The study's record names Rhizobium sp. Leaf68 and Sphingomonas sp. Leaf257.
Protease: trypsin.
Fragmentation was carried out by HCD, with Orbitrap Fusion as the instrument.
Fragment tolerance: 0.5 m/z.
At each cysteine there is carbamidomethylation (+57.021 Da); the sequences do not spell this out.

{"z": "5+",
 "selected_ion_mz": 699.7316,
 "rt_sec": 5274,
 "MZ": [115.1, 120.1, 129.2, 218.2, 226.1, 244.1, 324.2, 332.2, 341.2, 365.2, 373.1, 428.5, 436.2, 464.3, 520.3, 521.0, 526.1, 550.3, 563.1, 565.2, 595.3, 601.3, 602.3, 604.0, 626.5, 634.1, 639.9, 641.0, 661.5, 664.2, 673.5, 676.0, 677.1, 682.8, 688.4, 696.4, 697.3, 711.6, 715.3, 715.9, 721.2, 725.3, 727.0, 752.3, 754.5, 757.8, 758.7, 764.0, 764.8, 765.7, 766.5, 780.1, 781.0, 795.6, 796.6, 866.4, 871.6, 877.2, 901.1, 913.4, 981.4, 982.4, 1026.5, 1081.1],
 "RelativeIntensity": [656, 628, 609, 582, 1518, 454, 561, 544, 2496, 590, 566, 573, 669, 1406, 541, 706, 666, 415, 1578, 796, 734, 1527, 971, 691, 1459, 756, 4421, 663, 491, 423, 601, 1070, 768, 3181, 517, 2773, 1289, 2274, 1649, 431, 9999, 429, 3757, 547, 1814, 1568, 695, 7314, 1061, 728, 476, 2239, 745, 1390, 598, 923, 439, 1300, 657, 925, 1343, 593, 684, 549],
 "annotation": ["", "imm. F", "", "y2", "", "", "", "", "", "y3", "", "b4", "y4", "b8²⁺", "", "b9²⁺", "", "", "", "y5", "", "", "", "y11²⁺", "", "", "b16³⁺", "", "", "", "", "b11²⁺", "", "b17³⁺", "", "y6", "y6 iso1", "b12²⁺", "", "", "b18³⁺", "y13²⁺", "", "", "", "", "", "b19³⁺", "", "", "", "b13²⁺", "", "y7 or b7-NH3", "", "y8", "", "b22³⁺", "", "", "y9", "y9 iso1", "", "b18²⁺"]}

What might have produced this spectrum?
1) RLGTDRIDLYFAHQDDEDQPQDAVMEAFAK (0.99)